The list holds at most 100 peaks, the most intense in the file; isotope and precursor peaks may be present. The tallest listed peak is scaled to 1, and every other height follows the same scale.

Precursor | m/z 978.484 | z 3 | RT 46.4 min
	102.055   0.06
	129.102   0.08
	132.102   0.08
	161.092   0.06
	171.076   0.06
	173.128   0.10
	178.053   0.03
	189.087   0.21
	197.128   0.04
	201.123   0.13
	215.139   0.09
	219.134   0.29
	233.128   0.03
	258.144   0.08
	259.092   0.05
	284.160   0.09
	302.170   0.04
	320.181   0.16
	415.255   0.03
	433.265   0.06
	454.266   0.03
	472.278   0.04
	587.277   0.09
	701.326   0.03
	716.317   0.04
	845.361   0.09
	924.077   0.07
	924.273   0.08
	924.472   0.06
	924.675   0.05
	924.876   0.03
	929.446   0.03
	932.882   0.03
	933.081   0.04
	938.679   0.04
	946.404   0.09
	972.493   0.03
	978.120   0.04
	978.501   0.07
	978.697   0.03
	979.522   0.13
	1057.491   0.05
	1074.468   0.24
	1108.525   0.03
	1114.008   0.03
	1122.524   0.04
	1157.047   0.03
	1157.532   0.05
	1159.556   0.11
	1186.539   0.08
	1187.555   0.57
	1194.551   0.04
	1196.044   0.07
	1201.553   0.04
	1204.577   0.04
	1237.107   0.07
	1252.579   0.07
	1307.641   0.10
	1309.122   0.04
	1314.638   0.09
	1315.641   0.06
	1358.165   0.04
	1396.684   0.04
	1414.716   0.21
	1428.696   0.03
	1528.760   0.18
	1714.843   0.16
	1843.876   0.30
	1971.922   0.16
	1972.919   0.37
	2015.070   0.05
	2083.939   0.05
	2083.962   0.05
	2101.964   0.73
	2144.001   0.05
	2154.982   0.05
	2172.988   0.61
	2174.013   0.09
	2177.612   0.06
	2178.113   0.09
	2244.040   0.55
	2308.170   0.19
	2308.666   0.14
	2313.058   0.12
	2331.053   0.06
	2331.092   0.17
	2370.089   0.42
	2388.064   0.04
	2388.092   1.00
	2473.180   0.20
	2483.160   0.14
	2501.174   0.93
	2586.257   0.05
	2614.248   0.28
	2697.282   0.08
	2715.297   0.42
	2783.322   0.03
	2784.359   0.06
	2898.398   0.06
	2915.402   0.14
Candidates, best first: {"AFTLRTQYM(ox)KYLYPYEC(cam)EKRGLS": "35%", "C(cam)RRC(cam)RRGC(cam)RAWRAC(cam)PGPLSSLTLS": "25%"}
More than one peptide fits the precursor and some of the fragments.
Peak annotations (first sequence):
| m/z | ion |
|---|---|
| 219.134 | y2 |
| 701.326 | y11^2 |
| 2244.040 | y17 |
| 1122.524 | y17^2 |
| 2501.174 | y19 |
| 2614.248 | y20 |
| 1307.641 | y20^2 |
| 1187.555 | b18^2 |
| 2715.297 | b21 |
| 1358.165 | b21^2 |
| 1414.716 | b22^2 |
| 201.123 | y2-18 |
| 258.144 | y3-18 |
| 2483.160 | y19-18 |
| 2697.282 | b21-18 |
| 972.493 | precursor-18^3 |
| 102.055 | immonium E |

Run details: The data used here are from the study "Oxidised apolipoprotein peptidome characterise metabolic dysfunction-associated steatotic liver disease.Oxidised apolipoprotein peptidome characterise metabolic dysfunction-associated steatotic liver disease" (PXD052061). The sample analysed here came from Homo sapiens. Prep note: protease digestion skipped. Instrument used: Q Exactive.